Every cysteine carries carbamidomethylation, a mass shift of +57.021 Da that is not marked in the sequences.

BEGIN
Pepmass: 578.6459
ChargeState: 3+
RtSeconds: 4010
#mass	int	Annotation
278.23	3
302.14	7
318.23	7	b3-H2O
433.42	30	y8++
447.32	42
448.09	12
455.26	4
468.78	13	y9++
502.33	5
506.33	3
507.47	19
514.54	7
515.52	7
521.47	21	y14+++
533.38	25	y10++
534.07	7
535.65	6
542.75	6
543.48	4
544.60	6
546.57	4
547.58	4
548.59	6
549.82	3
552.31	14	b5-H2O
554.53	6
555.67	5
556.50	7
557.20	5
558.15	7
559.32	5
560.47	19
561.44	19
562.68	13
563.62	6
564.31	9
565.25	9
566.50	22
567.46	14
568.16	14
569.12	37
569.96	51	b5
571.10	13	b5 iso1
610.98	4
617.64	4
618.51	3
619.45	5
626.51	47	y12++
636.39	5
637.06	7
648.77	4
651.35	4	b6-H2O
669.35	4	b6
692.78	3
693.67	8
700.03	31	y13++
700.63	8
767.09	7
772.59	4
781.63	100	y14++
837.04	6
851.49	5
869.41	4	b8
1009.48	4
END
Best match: ATYFSVEAPPSIRPAK [90%]
PTMs: none
Calculated monoisotopic mass: 1732.9148 Da
Intensity explained: 46%
Bond coverage: 7 of 15
Species: Saccharomyces cerevisiae

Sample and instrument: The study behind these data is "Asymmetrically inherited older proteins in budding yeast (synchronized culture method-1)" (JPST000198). Species: Saccharomyces cerevisiae. Experimental condition: material: mother cells; treatment: alpha-factor synchronization; time: one cell cycle after G1 release; fraction: fraction 23. Digested with trypsin. The data come from LTQ Orbitrap. Fragment masses are of low resolution, good to about 0.5 m/z.